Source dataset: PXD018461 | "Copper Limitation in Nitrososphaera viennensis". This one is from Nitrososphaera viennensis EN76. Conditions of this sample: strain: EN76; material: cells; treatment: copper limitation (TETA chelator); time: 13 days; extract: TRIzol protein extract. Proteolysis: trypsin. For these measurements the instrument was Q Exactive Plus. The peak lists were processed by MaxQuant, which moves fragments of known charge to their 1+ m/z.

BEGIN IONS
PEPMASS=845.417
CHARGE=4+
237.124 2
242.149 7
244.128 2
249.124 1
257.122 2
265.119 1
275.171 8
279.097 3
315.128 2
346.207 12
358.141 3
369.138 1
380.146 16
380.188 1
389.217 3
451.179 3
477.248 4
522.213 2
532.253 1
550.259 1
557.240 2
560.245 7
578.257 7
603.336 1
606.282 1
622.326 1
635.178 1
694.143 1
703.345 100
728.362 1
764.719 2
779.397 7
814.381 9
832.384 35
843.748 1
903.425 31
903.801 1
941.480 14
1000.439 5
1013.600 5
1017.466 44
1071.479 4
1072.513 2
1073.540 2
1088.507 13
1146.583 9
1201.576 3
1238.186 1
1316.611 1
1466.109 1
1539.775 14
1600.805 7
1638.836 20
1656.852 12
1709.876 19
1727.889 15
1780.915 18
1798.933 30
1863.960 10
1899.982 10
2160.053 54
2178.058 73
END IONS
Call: EPVDHPMIRPSINAVAATYDLANAEPEMAGAK (high)
Monoisotopic mass: 3377.6384 Da | Intensity explained: 91% | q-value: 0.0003 | Observed mass: 3377.639 Da | Order not shown by the fragments: E1-H5, P6-A14, G30-K32
Peak assignments: 237.124: TY-CO internal, 242.149: AVA internal, 244.128: AAT internal, 257.122: ANA internal, 265.119: TY internal, 275.171: y3+, 279.097: YD internal, 315.128: NAE internal, 346.207: y4+, 358.141: PEM internal, 380.146: TYD internal, 451.179: ATYD internal, 477.248: y5+, 550.259: a5+, 557.240: PEMAGA internal, 560.245: b5-H2O+, 578.257: b5+, 606.282: y6+, 703.345: y7+, 779.397: b14++, 814.381: y8-H2O+, 832.384: y8+, 903.425: y9+, 941.480: b18-H2O++, 1000.439: y10-NH3+, 1017.466: y10+, 1071.479: y11-NH3+, 1088.507: y11+, 1201.576: y12+, 1316.611: y13+, 1539.775: b14-H2O+, 1638.836: b15-H2O+, 1656.852: b15+, 1709.876: b16-H2O+, 1727.889: b16+, 1780.915: b17-H2O+, 1798.933: b17+, 1899.982: b18+, 2160.053: b20-H2O+, 2178.058: b20+